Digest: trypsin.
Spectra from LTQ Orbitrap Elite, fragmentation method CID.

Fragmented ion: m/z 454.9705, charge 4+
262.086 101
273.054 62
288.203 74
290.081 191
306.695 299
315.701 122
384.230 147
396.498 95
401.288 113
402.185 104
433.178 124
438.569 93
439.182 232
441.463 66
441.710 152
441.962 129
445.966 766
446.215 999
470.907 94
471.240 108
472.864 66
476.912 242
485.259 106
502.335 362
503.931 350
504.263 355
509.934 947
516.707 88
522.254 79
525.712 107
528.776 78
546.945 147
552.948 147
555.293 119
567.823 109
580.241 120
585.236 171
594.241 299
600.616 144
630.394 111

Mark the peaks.
262.086 [a2] | 288.203 [y2] | 290.081 [b2] | 306.695 [y5-H2O++] | 315.701 [y5++] | 384.230 [y6++] | 396.498 [b10+++] | 401.288 [y3] | 438.569 [y11+++] | 439.182 [b11+++] | 472.864 [b12+++] | 476.912 [y12+++] | 485.259 [y8++] | 502.335 [y4] | 509.934 [y13+++] | 516.707 [b9-H2O++] | 525.712 [b9++] | 528.776 [y9++] | 552.948 [y14+++] | 585.236 [b10-H2O++] | 594.241 [b10++] | 630.394 [y5]

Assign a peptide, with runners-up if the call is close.
- C[Carbamidomethyl]EVDRTSSDHQTILR [99%]

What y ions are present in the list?
y2, y3, y4, y5, y6, y8, y9, y11, y12, y13 and y14.

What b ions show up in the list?
b2, b9, b10, b11 and b12.

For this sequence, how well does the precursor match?
That is an error of -0.3 ppm, since the calculated m/z is 454.9706.

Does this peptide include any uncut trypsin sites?
Number missed: 1, directly after R5.